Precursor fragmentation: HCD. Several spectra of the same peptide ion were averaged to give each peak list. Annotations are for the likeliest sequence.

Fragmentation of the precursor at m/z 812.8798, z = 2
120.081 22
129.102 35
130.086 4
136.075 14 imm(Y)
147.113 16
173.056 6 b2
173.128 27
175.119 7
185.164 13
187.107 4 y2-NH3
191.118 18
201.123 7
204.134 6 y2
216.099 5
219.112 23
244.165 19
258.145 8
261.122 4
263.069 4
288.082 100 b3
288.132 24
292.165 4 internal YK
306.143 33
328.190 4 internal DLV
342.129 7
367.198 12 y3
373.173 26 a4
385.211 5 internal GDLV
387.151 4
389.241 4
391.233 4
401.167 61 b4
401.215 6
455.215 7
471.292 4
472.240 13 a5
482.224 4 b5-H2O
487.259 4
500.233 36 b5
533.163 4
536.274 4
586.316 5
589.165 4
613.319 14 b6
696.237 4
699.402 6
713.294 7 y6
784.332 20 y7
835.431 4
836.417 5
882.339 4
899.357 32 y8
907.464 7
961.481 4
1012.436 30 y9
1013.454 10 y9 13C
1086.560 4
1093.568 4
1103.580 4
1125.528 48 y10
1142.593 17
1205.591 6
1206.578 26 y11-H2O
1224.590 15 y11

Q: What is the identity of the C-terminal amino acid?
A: Glycine, i.e. G.

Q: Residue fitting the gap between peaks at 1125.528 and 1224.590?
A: With a residue mass of 99.068, valine (V) matches the gap of 99.062.

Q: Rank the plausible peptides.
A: DGDLVLIDAGC(+57.02)EYKG [99%]

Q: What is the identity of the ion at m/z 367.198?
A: m/z 367.198: y3, the last 3 residues (YKG), charge 1+.

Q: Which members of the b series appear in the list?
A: b2, b3, b4, b5 and b6.